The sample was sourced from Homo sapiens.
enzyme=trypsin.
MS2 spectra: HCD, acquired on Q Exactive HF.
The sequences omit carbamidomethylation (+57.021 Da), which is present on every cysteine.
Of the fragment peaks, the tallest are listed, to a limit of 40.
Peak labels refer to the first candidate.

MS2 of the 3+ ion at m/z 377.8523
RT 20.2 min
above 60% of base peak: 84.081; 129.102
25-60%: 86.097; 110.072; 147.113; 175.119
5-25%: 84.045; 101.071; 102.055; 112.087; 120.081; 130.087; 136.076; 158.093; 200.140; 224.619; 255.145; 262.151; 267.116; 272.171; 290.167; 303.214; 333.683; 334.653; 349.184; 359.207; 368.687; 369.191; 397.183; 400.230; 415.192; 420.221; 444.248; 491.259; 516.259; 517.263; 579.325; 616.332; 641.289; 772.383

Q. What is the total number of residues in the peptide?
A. 10 amino acid residues.

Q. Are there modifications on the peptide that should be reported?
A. None to report.

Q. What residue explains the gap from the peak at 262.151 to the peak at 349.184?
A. The gap equals 87.033 and corresponds to serine (S), which has a residue mass of 87.032.

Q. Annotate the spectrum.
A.
* 175.119 = y1 +R
* 262.151 = y2 +S
* 349.184 = y3 +S
* 420.221 = y4 +A
* 491.259 = y5 +A
* 415.192 = b3 +ERE
* 641.289 = b5 +PE
* 158.093 = y1-NH3
* 397.183 = b3-H2O
* 102.055 = a1
* 84.045 = immonium E-H2O
* 112.087 = immonium R-NH3

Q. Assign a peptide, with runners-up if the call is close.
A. EREPEAASSR
ID confidence: near certain

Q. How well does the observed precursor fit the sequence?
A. Using the theoretical m/z of 377.8511, one obtains an error of +3.0 ppm.

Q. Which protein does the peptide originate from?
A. Ubiquitin carboxyl-terminal hydrolase 39 (USP39, Q53GS9), residues 35 to 44.

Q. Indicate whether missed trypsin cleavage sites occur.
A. The chain stayed uncut after R2, which makes 1.